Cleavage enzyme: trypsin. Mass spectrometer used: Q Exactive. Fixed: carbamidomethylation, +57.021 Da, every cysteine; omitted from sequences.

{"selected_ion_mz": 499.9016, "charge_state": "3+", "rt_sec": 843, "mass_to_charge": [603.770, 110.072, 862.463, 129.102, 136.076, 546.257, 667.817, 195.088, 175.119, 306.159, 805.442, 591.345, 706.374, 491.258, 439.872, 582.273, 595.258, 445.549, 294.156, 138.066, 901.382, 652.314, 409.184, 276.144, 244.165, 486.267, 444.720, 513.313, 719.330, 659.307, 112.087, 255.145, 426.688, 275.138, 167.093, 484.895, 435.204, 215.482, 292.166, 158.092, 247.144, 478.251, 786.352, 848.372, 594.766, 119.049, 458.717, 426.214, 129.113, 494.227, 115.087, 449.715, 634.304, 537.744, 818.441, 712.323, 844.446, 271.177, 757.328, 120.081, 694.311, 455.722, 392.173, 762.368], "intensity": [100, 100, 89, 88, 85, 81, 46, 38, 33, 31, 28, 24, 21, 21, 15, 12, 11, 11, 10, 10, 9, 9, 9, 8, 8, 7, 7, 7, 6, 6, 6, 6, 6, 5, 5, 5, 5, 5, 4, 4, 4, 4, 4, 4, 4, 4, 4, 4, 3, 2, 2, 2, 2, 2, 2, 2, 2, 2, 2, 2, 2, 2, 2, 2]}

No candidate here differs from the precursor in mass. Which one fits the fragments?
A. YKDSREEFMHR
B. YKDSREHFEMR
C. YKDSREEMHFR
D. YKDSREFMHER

Answer: B, YKDSREHFEMR. Matched b and y ions by option: 8 for A, 12 for B, 8 for C and 8 for D.

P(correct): 99%
Peak assignments:
110.072	immonium H
112.087	immonium R-NH3
120.081	immonium F
129.113	immonium R
136.076	immonium Y
158.092	y1-NH3
175.119	y1
275.138	b2-NH3
292.166	b2
306.159	y2
435.204	y3
445.549	y10^3+
449.715	b7-H2O^2+
458.717	b7^2+
494.227	b4
537.744	y8-NH3^2+
546.257	y8^2+
582.273	y4
594.766	y9-H2O^2+
595.258	y9-NH3^2+
603.770	y9^2+
659.307	y10-NH3^2+
667.817	y10^2+
719.330	y5
848.372	y6
Probable second peptide in the scan: HGVDTTTIR, 2+, precursor 500.26. Ions: b2 195.088, b3 294.156, b4 409.184, y5 591.345, y6 706.374, b7 712.323, y7 805.442, y8 862.463